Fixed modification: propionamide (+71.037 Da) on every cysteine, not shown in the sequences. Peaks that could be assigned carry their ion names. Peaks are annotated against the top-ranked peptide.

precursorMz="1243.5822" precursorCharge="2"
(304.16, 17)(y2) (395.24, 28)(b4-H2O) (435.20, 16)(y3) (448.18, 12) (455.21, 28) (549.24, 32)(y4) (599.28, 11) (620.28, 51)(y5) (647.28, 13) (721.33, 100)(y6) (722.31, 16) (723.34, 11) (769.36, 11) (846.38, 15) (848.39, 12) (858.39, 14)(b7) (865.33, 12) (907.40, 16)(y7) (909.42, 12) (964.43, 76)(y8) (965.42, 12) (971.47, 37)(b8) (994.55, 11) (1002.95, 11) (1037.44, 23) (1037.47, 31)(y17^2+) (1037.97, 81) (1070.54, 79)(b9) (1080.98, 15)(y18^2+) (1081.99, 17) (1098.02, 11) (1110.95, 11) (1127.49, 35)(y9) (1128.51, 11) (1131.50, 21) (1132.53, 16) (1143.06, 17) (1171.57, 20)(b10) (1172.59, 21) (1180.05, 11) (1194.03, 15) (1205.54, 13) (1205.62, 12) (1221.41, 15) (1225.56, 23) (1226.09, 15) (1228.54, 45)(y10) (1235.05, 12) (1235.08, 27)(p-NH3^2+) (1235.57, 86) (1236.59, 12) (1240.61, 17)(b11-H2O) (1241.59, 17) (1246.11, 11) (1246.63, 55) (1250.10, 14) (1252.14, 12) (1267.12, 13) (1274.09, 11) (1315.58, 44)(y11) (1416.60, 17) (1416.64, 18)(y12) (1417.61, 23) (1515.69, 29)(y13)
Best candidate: (+26.02)-LVSSPCCIVTSTYGWTANMER (0.90)
PTMs: an acetaldehyde adduct on the N-terminus
Intensity explained: 48%
Backbone bonds with an ion: 15 of 20
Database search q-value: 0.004
Protein's organism: Homo sapiens
Precursor neutral mass: 2485.150 Da
Stretches of unproven order: L1-S3, P5-C7, E20-R21

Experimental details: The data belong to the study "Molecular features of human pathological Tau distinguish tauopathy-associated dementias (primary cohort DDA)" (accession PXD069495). Sample species: Homo sapiens. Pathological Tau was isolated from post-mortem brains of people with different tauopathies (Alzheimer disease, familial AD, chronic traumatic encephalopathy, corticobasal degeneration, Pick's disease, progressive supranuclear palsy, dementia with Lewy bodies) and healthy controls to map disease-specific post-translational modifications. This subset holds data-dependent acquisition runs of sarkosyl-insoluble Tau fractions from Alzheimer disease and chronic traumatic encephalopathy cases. The proteins were cleaved with trypsin. The instrument used was timsTOF Pro.